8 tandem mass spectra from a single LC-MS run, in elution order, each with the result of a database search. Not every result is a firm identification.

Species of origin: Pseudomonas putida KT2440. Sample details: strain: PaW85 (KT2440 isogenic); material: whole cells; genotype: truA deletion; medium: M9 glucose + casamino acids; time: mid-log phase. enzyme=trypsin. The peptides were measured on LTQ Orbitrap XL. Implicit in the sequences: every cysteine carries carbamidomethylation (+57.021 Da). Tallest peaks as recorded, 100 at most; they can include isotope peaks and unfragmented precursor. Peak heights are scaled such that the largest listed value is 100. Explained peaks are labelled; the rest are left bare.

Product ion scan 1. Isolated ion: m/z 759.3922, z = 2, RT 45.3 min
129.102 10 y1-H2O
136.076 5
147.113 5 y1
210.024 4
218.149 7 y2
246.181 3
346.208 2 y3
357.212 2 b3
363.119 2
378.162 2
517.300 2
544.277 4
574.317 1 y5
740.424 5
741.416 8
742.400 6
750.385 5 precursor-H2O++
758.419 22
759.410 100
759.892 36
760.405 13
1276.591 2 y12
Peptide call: KLDDASKADLDQAK (0.75); KLDDASKADIDQAK (0.10)
Mass alone cannot separate the I and L versions.
Observed mass: 1516.770 Da

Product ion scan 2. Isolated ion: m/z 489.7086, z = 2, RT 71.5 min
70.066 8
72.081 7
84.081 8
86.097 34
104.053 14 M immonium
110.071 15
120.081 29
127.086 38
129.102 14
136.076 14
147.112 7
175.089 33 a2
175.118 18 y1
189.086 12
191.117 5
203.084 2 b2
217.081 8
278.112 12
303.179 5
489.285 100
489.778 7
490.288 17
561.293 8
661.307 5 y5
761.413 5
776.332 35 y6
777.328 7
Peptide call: AMDENGWR (0.90)
Modifications: none | Precursor mass error: +0.1 ppm | Cleavages seen: 3 of 7 | Observed mass: 977.403 Da

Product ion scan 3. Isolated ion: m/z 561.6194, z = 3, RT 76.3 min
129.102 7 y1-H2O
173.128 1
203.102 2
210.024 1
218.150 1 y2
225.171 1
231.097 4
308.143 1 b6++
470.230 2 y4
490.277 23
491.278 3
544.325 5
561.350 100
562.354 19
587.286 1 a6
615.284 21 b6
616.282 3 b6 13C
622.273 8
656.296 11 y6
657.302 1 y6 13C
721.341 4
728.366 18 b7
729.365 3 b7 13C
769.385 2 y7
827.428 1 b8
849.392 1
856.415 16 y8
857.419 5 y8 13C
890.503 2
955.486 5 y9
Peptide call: ERSGNALVSLGEHDAK (0.90)
Modifications: none | Precursor mass error: -1.2 ppm | Cleavages seen: 7 of 15 | Observed mass: 1681.836 Da

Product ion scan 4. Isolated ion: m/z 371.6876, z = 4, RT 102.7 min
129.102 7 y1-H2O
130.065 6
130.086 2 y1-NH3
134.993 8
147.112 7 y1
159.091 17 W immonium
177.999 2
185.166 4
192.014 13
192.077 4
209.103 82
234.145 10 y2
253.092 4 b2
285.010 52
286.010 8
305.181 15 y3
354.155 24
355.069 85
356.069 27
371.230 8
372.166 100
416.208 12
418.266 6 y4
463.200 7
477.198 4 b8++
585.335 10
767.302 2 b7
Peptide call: DHGDRDAWILASK (0.99)
Modifications: none | Precursor mass error: -0.2 ppm | Cleavages seen: 7 of 12 | Observed mass: 1482.721 Da

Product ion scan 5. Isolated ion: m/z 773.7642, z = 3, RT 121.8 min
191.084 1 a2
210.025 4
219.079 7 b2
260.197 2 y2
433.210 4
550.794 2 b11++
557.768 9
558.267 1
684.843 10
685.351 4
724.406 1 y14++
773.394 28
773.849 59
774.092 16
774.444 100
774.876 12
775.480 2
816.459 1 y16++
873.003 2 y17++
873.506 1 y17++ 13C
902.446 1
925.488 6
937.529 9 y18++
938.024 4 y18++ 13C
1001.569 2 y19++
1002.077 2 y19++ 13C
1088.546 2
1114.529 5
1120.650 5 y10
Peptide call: SMVKEIIAGNGVGPNKDHVLLK (0.90)
Modifications: none | Precursor mass error: -3.1 ppm | Cleavages seen: 9 of 21 | Observed mass: 2318.271 Da

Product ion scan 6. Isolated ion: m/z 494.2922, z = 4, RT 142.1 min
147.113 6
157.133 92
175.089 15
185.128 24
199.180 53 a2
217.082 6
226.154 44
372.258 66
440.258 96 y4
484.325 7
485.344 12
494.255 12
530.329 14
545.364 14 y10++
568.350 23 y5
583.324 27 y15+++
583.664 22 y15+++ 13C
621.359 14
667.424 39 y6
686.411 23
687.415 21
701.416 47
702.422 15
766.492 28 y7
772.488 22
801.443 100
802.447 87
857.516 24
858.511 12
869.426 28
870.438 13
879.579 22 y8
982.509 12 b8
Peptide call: LLNRMPCPLLVVKPAPR (0.99)
Modifications: only the fixed ones | Precursor mass error: -1.7 ppm | Cleavages seen: 8 of 16 | Observed mass: 1973.140 Da

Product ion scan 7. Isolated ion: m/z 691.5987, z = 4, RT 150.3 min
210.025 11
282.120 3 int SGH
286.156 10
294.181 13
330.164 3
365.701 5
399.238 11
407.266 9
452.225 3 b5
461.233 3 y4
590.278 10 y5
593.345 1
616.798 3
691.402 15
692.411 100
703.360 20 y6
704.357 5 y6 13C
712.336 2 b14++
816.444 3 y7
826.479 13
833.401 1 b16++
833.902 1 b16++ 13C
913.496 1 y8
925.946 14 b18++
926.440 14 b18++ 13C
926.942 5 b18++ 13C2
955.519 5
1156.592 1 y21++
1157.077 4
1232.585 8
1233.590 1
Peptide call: AVSGHPVGAYFEAHIEQGPILEDQAK (0.90)
Modifications: none | Precursor mass error: -0.3 ppm | Cleavages seen: 8 of 25 | Observed mass: 2762.366 Da

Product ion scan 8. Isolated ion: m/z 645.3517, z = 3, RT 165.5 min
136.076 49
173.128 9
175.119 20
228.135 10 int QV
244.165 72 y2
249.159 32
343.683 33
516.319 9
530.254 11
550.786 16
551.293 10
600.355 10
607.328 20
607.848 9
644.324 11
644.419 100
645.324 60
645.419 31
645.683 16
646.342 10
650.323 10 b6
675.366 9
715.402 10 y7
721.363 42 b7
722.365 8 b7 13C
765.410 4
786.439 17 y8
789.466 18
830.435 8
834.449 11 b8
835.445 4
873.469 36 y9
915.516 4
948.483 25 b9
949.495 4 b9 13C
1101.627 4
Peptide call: GHDQVLALNLSAATLADPK (0.90)
Modifications: none | Precursor mass error: +3.3 ppm | Cleavages seen: 8 of 18 | Observed mass: 1933.033 Da